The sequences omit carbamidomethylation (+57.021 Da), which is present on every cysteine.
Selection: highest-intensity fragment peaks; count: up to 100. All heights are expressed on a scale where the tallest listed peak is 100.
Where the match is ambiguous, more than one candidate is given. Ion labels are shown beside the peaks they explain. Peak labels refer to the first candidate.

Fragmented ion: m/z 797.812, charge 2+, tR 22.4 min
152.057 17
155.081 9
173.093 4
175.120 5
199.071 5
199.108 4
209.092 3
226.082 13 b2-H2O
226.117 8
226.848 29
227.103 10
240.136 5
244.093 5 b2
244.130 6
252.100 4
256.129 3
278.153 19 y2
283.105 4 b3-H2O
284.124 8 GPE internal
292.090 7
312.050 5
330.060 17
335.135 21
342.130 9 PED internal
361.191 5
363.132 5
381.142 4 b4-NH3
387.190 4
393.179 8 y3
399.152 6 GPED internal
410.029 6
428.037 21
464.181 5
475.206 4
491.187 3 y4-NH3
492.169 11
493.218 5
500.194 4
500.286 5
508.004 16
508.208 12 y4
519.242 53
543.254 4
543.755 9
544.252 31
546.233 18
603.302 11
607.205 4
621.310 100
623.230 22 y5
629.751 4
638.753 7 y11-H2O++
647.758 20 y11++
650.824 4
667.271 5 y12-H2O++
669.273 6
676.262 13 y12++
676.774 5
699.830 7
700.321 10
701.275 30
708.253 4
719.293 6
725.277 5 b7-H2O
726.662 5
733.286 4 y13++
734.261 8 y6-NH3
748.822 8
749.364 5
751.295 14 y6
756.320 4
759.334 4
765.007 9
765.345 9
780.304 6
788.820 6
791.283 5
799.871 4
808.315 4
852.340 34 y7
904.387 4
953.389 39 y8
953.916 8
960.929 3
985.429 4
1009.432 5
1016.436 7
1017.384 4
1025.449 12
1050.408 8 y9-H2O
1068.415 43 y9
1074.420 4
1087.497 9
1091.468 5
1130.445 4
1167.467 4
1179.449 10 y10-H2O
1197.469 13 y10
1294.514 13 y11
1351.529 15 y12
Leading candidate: ENGPEDTTQDDDMK (prob. 99%)
Monoisotopic mass: 1593.6101 Da
Matched intensity: 34%
Bonds covered: 12 of 13
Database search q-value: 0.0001
Protein: RNA polymerase sigma factor RpoS (rpoS, P13445)
Location: 243-256
Species: Escherichia coli
Observed mass: 1593.609 Da

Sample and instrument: Sample from Escherichia coli. Proteolysis was carried out with trypsin. The experiment used HCD for fragmentation.